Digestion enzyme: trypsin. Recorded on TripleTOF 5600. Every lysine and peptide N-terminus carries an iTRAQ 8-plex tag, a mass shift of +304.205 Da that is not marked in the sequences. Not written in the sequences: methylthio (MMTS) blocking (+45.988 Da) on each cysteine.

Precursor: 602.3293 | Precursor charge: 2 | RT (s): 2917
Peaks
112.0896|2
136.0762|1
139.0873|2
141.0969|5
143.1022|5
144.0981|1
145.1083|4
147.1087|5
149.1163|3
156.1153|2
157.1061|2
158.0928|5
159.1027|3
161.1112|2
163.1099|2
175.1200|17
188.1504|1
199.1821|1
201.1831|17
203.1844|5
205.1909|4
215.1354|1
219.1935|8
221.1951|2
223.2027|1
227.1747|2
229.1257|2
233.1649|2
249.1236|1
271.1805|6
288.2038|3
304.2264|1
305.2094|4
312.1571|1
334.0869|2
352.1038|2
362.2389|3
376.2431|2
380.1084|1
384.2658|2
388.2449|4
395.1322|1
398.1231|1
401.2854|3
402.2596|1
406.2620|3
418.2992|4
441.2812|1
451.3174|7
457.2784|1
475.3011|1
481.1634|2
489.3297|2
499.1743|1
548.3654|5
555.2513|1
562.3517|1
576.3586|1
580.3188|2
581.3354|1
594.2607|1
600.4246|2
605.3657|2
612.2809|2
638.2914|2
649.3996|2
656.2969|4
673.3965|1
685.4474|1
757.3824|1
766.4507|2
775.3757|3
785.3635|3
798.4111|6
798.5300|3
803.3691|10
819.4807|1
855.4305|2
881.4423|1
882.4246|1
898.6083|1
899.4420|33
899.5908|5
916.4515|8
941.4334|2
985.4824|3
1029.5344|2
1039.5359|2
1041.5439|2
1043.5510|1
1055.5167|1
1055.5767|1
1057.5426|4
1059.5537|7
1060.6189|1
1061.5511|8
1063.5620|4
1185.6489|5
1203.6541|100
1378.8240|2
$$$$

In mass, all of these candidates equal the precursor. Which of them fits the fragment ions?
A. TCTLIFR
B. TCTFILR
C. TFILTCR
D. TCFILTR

Candidate B: TCTFILR.

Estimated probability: 0.99
Assignments: 157.1061 (y1-H2O), 158.0928 (y1-NH3), 175.1200 (y1), 271.1805 (y2-NH3), 288.2038 (y2), 305.2094 (cleaved tag), 384.2658 (y3-NH3), 401.2854 (y3), 406.2620 (b1), 548.3654 (y4), 555.2513 (b2), 638.2914 (b3-H2O), 649.3996 (y5), 656.2969 (b3), 775.3757 (a4), 785.3635 (b4-H2O), 798.4111 (y6), 803.3691 (b4), 916.4515 (b5), 1029.5344 (b6), 1203.6541 (precursor)